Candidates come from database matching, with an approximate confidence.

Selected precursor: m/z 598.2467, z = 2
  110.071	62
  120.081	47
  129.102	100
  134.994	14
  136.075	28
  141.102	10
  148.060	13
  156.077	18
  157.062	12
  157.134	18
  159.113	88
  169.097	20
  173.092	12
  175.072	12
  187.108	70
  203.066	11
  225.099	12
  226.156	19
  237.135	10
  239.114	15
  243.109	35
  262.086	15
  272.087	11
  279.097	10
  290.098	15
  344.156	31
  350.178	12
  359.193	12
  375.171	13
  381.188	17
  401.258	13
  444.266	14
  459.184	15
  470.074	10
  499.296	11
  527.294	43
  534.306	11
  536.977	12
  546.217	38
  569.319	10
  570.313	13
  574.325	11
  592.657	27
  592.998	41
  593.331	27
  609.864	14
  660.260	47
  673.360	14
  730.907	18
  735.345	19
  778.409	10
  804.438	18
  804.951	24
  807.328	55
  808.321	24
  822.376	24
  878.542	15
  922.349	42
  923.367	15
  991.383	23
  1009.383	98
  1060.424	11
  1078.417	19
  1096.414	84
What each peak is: y2 +HS at 243.109, y3 +T at 344.156, y4 +D at 459.184, y5 +S at 546.217, y6 +N at 660.260, y7 +F at 807.328, y8 +D at 922.349, y9 +S at 1009.383, y10 +S at 1096.414, b2 +VS at 187.108, y2-H2O at 225.099, y9-H2O at 991.383, y10-H2O at 1078.417, b2-H2O at 169.097, a2 at 159.113, internal SS-H2O at 157.062, internal SS at 175.072, internal SD at 203.066, internal TH at 239.114, internal SSD-H2O at 272.087, internal SSD at 290.098, imm H at 110.071, imm F at 120.081
Candidate: VSSDFNSDTHS
Certainty: near certain
Other candidates: n/a
Molecular formula: C48H70N14O22; Calculated mass: 1194.4789 Da; Mass error: -0.1 ppm; Cleavages seen: 9 of 10; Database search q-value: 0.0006; Protein's organism: Homo sapiens; Order not fixed by the main ion series: H10-S11

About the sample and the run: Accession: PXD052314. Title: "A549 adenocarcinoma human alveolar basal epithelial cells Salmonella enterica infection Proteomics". Organisms in this study: Escherichia coli and Homo sapiens. Experimental condition: strain: A549; material: cells. The peptides were measured without protease digestion. For these measurements the instrument was Orbitrap Exploris 480 and fragmentation was done by HCD.